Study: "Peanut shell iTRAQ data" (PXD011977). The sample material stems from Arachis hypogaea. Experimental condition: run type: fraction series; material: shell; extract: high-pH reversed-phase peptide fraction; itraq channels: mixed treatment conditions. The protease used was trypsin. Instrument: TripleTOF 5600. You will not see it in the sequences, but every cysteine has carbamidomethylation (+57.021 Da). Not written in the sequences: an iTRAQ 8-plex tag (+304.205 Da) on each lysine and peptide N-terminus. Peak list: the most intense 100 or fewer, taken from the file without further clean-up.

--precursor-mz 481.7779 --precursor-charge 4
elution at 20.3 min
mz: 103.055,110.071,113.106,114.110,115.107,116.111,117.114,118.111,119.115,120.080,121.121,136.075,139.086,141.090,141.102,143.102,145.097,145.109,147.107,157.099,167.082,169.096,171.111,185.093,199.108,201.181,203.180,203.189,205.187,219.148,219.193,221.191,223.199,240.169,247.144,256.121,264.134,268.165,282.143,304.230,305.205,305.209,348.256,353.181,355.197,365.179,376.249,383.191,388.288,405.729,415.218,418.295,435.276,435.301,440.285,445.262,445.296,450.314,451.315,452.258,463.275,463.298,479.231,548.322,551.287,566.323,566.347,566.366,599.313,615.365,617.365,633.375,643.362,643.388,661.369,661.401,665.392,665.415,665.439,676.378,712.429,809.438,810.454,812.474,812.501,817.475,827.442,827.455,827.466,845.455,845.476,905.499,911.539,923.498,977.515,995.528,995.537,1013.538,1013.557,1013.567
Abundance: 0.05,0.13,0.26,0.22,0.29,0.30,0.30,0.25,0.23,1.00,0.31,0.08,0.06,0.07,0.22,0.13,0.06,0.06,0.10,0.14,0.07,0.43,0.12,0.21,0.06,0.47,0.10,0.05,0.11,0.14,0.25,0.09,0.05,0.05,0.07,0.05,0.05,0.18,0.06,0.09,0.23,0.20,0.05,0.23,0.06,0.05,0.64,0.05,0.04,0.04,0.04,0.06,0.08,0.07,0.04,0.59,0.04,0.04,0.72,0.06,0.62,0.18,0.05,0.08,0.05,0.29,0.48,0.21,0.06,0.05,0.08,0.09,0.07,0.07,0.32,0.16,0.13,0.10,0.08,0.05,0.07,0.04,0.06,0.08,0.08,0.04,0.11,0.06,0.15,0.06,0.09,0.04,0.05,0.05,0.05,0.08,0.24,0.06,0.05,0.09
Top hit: ASPTPSPAVFVDK 99%
Modifications: only the fixed ones
Chemical formula: C74[13C]14H142N20[15N]2O25
Theoretical neutral mass: 1923.0927 Da
Precursor mass error: -5.3 ppm
Cleavages seen: 9 of 12
Peptide ends: one end was not made by the enzyme
Order taken from the database: P3-T4, P5-S6, P7-A8
Assignments:
113.106: reporter ion
114.110: reporter ion
115.107: reporter ion
116.111: reporter ion
117.114: reporter ion
118.111: reporter ion
119.115: reporter ion
121.121: reporter ion
264.134: internal-PSP-H2O
268.165: internal-PAV
282.143: internal-PSP
348.256: a(1)
353.181: internal-PSPA
355.197: internal-SPAV
376.249: b(1)
383.191: internal-SPTP
451.315: y(1)
463.275: b(2)
566.347: y(2)
599.313: internal-PSPAVF
643.362: b(4)-H2O
661.369: b(4)
665.415: y(3)
812.474: y(4)
817.475: a(6)
827.455: b(6)-H2O
845.476: b(6)
911.539: y(5)
995.537: b(8)-H2O
1013.557: b(8)